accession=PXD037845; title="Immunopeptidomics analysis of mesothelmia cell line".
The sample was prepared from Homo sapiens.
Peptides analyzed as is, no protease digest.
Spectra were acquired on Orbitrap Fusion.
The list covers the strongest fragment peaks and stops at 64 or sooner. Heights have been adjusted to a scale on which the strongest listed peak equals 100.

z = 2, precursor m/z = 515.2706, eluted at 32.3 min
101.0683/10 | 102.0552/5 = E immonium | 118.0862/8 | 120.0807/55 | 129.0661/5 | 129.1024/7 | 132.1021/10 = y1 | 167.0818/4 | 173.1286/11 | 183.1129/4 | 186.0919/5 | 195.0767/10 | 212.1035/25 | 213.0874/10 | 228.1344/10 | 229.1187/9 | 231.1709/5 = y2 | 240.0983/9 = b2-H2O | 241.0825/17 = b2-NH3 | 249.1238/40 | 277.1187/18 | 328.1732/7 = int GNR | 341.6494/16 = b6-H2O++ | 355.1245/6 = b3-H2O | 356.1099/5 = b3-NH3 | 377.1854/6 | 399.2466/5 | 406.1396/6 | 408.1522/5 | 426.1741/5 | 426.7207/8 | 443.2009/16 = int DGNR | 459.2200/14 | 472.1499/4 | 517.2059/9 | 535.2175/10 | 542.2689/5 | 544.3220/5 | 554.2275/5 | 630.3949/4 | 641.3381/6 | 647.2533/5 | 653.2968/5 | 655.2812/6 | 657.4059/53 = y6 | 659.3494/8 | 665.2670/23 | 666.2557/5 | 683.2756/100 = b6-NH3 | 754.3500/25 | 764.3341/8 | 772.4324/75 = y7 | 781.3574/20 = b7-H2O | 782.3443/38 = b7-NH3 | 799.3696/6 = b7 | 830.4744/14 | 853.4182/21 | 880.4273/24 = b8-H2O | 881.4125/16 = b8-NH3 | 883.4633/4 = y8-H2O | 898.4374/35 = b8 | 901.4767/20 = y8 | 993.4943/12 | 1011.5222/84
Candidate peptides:
#1 QEDGNRVVI: 0.99
Formula: C42H72N14O16; Mass error: +1.5 ppm; Stretches of unproven order: G4-V7